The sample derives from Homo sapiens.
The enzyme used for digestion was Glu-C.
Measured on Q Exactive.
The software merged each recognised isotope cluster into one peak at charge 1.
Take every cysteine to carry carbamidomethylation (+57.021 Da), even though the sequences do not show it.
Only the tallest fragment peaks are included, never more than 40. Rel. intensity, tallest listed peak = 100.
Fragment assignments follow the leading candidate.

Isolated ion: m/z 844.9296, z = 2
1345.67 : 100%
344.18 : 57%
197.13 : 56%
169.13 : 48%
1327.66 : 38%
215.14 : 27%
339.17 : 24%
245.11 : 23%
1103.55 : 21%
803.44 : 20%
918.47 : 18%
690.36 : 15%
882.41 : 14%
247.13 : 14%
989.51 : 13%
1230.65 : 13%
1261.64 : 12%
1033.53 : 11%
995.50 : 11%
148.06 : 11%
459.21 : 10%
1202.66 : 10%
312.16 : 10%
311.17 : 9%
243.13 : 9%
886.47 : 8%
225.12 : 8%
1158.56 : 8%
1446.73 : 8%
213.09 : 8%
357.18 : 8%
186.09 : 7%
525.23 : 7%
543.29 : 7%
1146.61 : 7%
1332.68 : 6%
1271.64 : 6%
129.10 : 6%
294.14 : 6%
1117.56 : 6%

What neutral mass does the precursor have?
Neutral mass: 1687.845 Da; formula: (m/z − 1.00728) × 2.

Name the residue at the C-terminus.
Glutamate, E.

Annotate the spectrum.
148.06 → y1 +E
247.13 → y2 +V
344.18 → y3 +P
459.21 → y4 +D
886.47 → y8
1033.53 → y9 +F
1146.61 → y10 +L
1261.64 → y11 +D
1332.68 → y12 +A
1446.73 → y13 +N
243.13 → b2 +EL
357.18 → b3 +N
1117.56 → b10
1230.65 → b11 +L
1345.67 → b12 +D
225.12 → b2-H2O
339.17 → b3-H2O
525.23 → b5-H2O
1327.66 → b12-H2O
215.14 → a2
1202.66 → a11
169.13 → internal PV-CO
186.09 → internal NA
197.13 → internal PV
213.09 → internal DP
312.16 → internal DPV

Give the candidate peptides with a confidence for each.
ELNADLFRGTLDPVE
Est. probability: 99%

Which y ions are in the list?
y1, y2, y3, y4, y8, y9, y10, y11, y12 and y13.

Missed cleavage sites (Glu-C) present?
The missed-cleavage count is 1, with no cut after E1.

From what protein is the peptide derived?
Heat shock cognate 71 kDa protein (HSPA8, P11142), residues 304 to 318.